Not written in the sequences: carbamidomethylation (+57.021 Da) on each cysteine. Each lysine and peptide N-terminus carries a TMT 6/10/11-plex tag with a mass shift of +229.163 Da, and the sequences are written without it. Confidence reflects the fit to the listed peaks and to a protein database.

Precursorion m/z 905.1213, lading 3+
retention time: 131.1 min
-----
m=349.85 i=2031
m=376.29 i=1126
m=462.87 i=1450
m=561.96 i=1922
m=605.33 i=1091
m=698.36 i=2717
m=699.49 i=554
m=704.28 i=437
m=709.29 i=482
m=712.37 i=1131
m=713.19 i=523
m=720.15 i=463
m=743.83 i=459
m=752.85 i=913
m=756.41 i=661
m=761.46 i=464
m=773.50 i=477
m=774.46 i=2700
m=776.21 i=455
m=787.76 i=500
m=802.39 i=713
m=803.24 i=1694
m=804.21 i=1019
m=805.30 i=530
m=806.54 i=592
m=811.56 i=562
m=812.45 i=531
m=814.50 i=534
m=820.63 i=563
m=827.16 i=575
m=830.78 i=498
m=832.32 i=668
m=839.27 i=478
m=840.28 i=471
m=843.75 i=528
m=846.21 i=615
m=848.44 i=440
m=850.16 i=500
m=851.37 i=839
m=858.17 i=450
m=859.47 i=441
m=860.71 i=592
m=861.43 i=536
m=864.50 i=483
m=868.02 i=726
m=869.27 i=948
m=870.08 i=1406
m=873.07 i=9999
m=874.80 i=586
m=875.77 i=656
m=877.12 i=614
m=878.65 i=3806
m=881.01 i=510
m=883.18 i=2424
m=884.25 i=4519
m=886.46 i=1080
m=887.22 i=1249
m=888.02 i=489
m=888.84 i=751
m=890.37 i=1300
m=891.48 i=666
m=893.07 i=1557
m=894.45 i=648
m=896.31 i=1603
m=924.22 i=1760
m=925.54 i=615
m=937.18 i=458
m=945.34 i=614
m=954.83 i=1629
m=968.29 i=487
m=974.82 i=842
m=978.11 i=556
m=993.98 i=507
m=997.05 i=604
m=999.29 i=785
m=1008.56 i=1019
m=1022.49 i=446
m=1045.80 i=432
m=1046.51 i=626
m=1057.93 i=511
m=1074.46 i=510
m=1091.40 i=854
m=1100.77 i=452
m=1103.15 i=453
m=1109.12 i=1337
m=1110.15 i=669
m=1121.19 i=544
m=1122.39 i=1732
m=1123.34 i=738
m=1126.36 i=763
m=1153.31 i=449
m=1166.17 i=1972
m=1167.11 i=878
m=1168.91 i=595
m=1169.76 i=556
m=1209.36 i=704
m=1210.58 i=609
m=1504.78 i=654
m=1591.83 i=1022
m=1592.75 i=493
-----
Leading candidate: FDLDEEMGPPGSSPTPEPPQK
Match confidence: 0.99
Formula: C114[13C]8H187N25[15N]2O40S
Precursor error: +2.3 ppm
Bond coverage: 10 of 20
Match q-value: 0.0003
Species: Homo sapiens
Observed mass: 2712.342 Da
Order not fixed by the main ion series: D2-D4, E5-M7, P9-G11, P14-T15, P16-E17, P18-Q20
Fragment annotation: 698.36 -> y4 | 774.46 -> y13++ | 349.85 -> y4++ | 1166.17 -> b8 | 561.96 -> y8++ | 1122.39 -> y8 | 803.24 -> y14++ | 462.87 -> y6++ | 1109.12 -> b7 | 376.29 -> y1 | 605.33 -> b3 or y9++ | 886.46 -> b15-H2O++ | 1008.56 -> b17++ | 752.85 -> b12++ | 1167.11 -> b8 M+1 | 1091.40 -> b7-H2O | 1123.34 -> y8 M+1 | 1110.15 -> b7 M+1 | 1168.91 -> y20++ | 699.49 -> y4 M+1 | 709.29 -> b11++ | 720.15 -> b4

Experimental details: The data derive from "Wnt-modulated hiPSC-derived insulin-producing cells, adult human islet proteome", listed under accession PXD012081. Species of origin: Homo sapiens. Experimental condition: run type: fraction series; material: hiPSC-derived pancreatic endocrine cells and adult pancreatic islets (mixed in TMT pool); extract: basic pH reversed-phase peptide fraction. For digestion, trypsin was used. For these measurements the instrument was Orbitrap Fusion and fragmentation was done by CID. Fragment tolerance: 0.5 m/z.